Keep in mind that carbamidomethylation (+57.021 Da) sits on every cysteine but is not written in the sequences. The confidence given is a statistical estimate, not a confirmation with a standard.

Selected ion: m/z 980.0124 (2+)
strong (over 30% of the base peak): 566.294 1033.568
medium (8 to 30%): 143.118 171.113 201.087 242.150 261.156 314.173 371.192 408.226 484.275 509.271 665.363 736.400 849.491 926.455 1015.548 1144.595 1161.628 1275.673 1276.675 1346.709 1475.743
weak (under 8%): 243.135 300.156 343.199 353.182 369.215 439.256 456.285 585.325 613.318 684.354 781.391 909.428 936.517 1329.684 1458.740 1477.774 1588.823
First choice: GLAELEANQPSLAVGTFNK 99%
Calculated mass: 1958.0109 Da | Precursor mass error: -0.3 ppm | Protein: Tetratricopeptide repeat protein (B9G79_14350, A0A1Z3NB19) | Precursor neutral mass: 1958.010 Da | Stretches of unproven order: G1-L2, N18-K19
Interpreted peaks:
* 261.156 = y(2) +NK
* 408.226 = y(3) +F
* 509.271 = y(4) +T
* 566.294 = y(5) +G
* 665.363 = y(6) +V
* 736.400 = y(7) +A
* 849.491 = y(8) +L
* 936.517 = y(9) +S
* 1033.568 = y(10) +P
* 1161.628 = y(11) +Q
* 1275.673 = y(12) +N
* 1346.709 = y(13) +A
* 1475.743 = y(14) +E
* 1588.823 = y(15) +L
* 171.113 = b(2) +GL
* 242.150 = b(3) +A
* 371.192 = b(4) +E
* 484.275 = b(5) +L
* 613.318 = b(6) +E
* 684.354 = b(7) +A
* 926.455 = b(9) +NQ
* 1015.548 = y(10)-H2O
* 1144.595 = y(11)-NH3
* 1329.684 = y(13)-NH3
* 1458.740 = y(14)-NH3
* 353.182 = b(4)-H2O
* 909.428 = b(9)-NH3
* 143.118 = a(2)
* 343.199 = a(4)
* 456.285 = a(5)
* 585.325 = a(6)
* 201.087 = internal AE
* 243.135 = internal EL
* 314.173 = internal LAE
* 369.215 = internal PSLA
* 1276.675 = y(12) iso1

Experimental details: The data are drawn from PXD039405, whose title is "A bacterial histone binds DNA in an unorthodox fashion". Sample details: organism: Bdellovibrio bacteriovorus; material: cells; extract: whole cell extract; method: Q Exactive, HCD, 120 min gradient. Protease for the digest: trypsin. Fragmentation was carried out by HCD.